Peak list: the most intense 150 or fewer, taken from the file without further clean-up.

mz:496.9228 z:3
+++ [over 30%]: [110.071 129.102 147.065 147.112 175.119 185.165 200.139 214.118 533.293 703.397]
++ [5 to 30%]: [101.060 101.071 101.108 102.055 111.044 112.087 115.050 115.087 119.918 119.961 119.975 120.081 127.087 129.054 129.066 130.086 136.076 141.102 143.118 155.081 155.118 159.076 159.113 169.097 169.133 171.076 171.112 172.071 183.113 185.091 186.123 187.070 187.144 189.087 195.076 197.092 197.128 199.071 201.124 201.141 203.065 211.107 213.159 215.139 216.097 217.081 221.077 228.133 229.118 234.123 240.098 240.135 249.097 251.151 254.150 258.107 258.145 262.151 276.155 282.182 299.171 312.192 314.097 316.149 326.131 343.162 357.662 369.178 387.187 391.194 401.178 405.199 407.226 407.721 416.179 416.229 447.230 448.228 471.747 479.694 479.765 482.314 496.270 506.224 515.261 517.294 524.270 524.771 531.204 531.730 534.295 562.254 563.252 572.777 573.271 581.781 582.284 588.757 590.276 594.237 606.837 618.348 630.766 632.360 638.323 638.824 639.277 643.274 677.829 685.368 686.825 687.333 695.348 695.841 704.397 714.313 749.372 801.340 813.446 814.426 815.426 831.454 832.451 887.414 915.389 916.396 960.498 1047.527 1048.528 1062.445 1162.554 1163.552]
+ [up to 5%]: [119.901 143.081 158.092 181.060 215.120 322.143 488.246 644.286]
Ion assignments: y1 147.112; y2 276.155; y3 405.199; y4 533.293; y5 632.360; y6 703.397; y7 831.454; y7++ 416.229; y8 960.498; y9 1047.527; y9++ 524.270; y10 1162.554; y10++ 581.781; y11++ 638.323; y12++ 695.348; b2 214.118; y1-H2O 129.102; y1-NH3 130.086; y2-H2O 258.145; y3-H2O 387.187; y7-H2O 813.446; y7-NH3 814.426; y7-H2O++ 407.226; y7-NH3++ 407.721; y8-H2O++ 471.747; y9-H2O++ 515.261; y10-H2O++ 572.777; y10-NH3++ 573.271; y12-NH3++ 686.825; b2-NH3 197.092; a2 186.123; int QAV 299.171; int LDS 316.149; int NLD 343.162; int SEQA 416.179; immonium Q 101.071; immonium K 101.108; immonium E 102.055; b2 iso1 215.120; y9++ iso1 524.771; y4 iso1 534.295; y10++ iso1 582.284; y11++ iso1 638.824; y6 iso1 704.397; y7-NH3 iso1 815.426; y7 iso1 832.451; y9 iso1 1048.528; y10 iso1 1163.552
Shortlist: {"VNLDSEQAVKEEK": "99%"}
Modified residues: none
Elemental formula: C62H105N17O25
Mass error: -0.1 ppm
Cleavages seen: 12 of 12
Protein match: DNA polymerase delta subunit 3 (POLD3, Q15054)
Residues: 249-261
Protein's organism: Homo sapiens
Measured neutral mass: 1487.747 Da
Order taken from the database: none
Probable co-eluting peptide: VITNFNSAHDTDR/3 at m/z 497.24, with y1 175.119; b2 213.159; y3 391.194; y5 643.274; y6 714.313; y8 915.389

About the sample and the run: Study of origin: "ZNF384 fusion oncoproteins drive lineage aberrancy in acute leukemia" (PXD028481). Source species: Homo sapiens. Experimental condition: extract: RIME chromatin immunoprecipitation. Protein digestion was performed with trypsin. The spectra come from Q Exactive, and fragmentation was by HCD.